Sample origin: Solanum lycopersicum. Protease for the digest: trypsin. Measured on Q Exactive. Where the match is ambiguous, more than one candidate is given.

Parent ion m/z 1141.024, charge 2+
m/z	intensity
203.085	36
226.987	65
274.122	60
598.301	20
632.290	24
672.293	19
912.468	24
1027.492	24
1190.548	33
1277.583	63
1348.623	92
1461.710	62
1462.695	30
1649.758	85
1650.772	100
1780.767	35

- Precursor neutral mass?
  Mass (neutral) 2280.033 Da, computed as (m/z − 1.00728) × 2.

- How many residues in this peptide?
  Residues: 20.

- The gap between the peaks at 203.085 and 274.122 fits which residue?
  Taking the difference yields 71.037, in agreement with alanine (A), residue mass 71.037.

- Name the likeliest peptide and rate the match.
  AMALNMGMLASYDQSVEFFR [99%]

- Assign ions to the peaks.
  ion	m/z
y14 M+1	1650.772
y11	1348.623
y14	1649.758
y10	1277.583
y12	1461.710
b3	274.122
b2	203.085
y9	1190.548
y7	912.468
y8	1027.492
b6	632.290
y4	598.301
b7-NH3	672.293

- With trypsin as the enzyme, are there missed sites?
  No missed cleavages.